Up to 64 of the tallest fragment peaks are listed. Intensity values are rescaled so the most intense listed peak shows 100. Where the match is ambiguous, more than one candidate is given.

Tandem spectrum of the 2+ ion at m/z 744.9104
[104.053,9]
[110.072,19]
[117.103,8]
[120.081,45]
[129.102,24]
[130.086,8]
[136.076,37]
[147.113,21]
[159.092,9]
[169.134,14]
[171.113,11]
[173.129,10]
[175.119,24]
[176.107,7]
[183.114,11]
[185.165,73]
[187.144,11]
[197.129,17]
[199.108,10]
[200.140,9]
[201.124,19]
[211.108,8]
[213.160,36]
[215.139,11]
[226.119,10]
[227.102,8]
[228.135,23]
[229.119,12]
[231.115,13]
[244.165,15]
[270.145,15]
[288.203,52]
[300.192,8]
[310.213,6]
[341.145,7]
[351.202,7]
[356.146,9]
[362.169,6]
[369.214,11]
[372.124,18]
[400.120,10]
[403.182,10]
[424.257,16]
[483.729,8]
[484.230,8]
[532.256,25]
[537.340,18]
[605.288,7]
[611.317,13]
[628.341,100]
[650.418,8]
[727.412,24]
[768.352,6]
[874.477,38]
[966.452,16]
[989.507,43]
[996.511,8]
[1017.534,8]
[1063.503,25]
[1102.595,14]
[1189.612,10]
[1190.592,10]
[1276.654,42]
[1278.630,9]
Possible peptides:
1) VISSLDFVPQDLR (0.99)
Modifications: none
Calculated monoisotopic mass: 1487.7984 Da
Intensity explained: 56%
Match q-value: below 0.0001
Precursor neutral mass: 1487.806 Da
Residues whose order the peaks leave open: V1-I2, P9-D11
Assignments: 628.341 y5 | 185.165 a2 | 288.203 y2 | 120.081 Imm-F | 989.507 y8 | 1276.654 y11 | 874.477 y7 | 213.160 b2 | 175.119 y1 | 727.412 y6 | 201.124 int(IS) | 197.129 int(VP) | 1102.595 y9 | 169.134 int(VP-CO) | 611.317 y5-NH3 | 229.119 int(LD) | 369.214 b4-H2O | 183.114 int(IS-H2O) | 173.129 int(IS-CO) | 1189.612 y10 | 226.119 int(PQ) | 403.182 int(SSLD) | 300.192 b3 | 341.145 int(PQD) | 362.169 int(DFV)

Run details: Digestion protease: trypsin. Fragmentation was carried out by HCD.